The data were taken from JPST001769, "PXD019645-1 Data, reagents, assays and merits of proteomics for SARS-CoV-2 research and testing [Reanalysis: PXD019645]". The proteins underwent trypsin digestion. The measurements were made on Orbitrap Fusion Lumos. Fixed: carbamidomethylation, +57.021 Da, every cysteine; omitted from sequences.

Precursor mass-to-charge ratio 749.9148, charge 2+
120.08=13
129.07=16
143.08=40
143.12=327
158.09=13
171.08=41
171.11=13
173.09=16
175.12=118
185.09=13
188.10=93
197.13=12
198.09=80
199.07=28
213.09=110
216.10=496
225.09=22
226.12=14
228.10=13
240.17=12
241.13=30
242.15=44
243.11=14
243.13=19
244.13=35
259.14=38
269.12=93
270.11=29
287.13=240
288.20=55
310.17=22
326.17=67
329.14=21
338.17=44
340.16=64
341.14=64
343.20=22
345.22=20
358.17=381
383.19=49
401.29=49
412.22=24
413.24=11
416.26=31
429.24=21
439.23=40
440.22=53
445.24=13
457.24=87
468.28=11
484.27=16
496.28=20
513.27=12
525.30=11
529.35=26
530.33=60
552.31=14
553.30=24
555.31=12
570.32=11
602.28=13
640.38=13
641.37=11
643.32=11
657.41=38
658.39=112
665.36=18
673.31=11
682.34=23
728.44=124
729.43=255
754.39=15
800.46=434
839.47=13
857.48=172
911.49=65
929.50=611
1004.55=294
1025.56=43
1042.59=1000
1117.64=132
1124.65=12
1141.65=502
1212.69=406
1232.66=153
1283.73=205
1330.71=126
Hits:
1) NTAAVLEAAQELLR | very strong, 99%
Elemental formula: C64H111N19O22
Precursor error: -0.0 ppm
Bond coverage: 12 of 13
Measured neutral mass: 1497.815 Da
Residues the ladder does not order: N1-T2
Peak annotations: int AA (143.08) | int AV-CO (143.12) | y1-NH3 (158.09) | int AV (171.11) | int TA (173.09) | y1 (175.12) | a2 (188.10) | b2-H2O (198.09) | b2-NH3 (199.07) | b2 (216.10) | int TAA-H2O (226.12) | int AAV (242.15) | int LE (243.13) | int TAA (244.13) | a3 (259.14) | b3-H2O (269.12) | b3-NH3 (270.11) | b3 (287.13) | y2 (288.20) | int AQE (329.14) | b4-H2O (340.16) | b4-NH3 (341.14) | int TAAV (343.20) | b4 (358.17) | y3 (401.29) | int AVLE (413.24) | a5 (429.24) | b5-H2O (439.23) | b5 (457.24) | int QELL (484.27) | y4 (530.33) | b6-H2O (552.31) | b6-NH3 (553.30) | b6 (570.32) | y5-H2O (640.38) | y5-NH3 (641.37) | y5 (658.39) | b7-NH3 (682.34) | y6 (729.43) | y7 (800.46) | y8-H2O (911.49) | y8 (929.50) | y9-NH3 (1025.56) | y9 (1042.59) | y10 (1141.65) | y11 (1212.69) | y12 (1283.73)